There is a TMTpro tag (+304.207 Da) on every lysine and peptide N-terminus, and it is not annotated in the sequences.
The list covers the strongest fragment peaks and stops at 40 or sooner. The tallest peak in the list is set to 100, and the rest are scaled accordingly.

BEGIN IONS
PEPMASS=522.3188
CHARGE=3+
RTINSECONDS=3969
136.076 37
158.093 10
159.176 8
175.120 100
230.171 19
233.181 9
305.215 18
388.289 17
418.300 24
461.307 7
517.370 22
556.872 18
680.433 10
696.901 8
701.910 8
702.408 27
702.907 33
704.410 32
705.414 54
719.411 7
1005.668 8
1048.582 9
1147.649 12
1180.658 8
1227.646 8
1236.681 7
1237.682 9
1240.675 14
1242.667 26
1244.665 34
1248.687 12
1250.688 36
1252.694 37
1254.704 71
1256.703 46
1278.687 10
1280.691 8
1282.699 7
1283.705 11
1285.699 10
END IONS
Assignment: LVYKYDR (99%)
Mods: only the fixed ones | Backbone bonds with an ion: 5 of 6 | Protein match: Elongator complex protein 1 (Elp1, Q7TT37) | Residues: 1096-1102 | Organism: Mus musculus | Order taken from the database: Y5-D6
Matched peaks: 175.120 y1, 136.076 immonium Y, 418.300 b1, 517.370 b2, 305.215 cleaved tag, 556.872 b4^2, 1147.649 y6, 158.093 y1-NH3, 680.433 b3, 1048.582 y5

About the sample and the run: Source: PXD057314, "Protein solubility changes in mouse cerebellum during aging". Derived from Mus musculus. The study examines how protein solubility in mouse cerebellum changes with age, profiling soluble and insoluble (insolubilome) tissue fractions. Samples were pooled in one 18-plex TMT set, and each run is one basic pH reverse phase fraction of that pooled mix. Conditions of this sample: run type: fraction series; material: cerebellum; fraction: 30. The protease here was trypsin. Instrument: Orbitrap Exploris 480 (fragmentation by HCD).